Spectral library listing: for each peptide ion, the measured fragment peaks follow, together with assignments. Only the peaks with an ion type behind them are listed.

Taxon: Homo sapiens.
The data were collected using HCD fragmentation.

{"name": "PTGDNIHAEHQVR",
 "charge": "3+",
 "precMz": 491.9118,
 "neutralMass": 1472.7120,
 "peaks": [[171.113, 24, "a2"], [175.119, 32, "y1"], [199.108, 7, "b2"], [322.189, 5, "int IHA"], [388.146, 7, "int TGDN"], [402.245, 5, "y3"], [438.726, 24, "y7++"], [539.306, 20, "y4"], [552.290, 16, "y9++"], [598.284, 6, "b6"], [638.312, 82, "y11++"], [668.349, 28, "y5"], [680.323, 14, "y12-NH3++"], [688.838, 100, "y12++"], [739.386, 58, "y6"], [876.442, 50, "y7"], [989.521, 5, "y8"]]}
Confidence: 99%

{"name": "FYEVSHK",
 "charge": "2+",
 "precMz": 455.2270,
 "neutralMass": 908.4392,
 "peaks": [[110.071, 5, "H immonium"], [120.081, 65, "F immonium"], [129.102, 2, "y1-H2O"], [130.086, 2, "y1-NH3"], [136.076, 41, "Y immonium"], [147.113, 3, "y1"], [225.098, 9, "int SH"], [266.161, 8, "y2-H2O"], [283.144, 100, "a2"], [284.174, 3, "y2"], [293.112, 2, "int YE"], [311.139, 22, "b2"], [371.205, 11, "y3"], [440.180, 5, "b3"], [452.261, 3, "y4-H2O"], [453.208, 7, "int EVSH"], [470.273, 16, "y4"], [581.307, 21, "y5-H2O"], [599.314, 80, "y5"], [744.370, 3, "y6-H2O"], [762.376, 17, "y6"]]}
Confidence: 99%

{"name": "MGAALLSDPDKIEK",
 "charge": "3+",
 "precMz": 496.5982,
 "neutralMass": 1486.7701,
 "peaks": [[129.065, 9, "int GA"], [129.102, 41, "y1-H2O"], [130.086, 25, "y1-NH3"], [147.113, 33, "y1"], [157.133, 10, "int AL-CO"], [161.074, 8, "a2"], [185.129, 11, "int AL"], [189.069, 35, "b2"], [199.180, 14, "int LL-CO"], [200.103, 46, "int GAA"], [227.175, 7, "int LL"], [256.165, 10, "int AAL"], [258.145, 16, "y2-H2O"], [260.106, 29, "b3"], [313.187, 38, "int GAAL"], [331.142, 9, "b4"], [341.182, 21, "int PDK"], [365.210, 39, "y6++"], [389.241, 9, "y3"], [444.228, 11, "b5"], [454.266, 15, "int PDKI"], [466.238, 11, "y8++"], [517.335, 16, "y4"], [522.781, 26, "y9++"], [579.325, 17, "y10++"], [583.310, 12, "int PDKIE"], [614.840, 14, "y11++"], [632.366, 7, "y5"], [650.366, 10, "y12++"], [678.872, 49, "y13++"], [729.413, 100, "y6"], [844.439, 24, "y7"], [931.472, 78, "y8"], [1044.556, 42, "y9"]]}
Confidence: 99%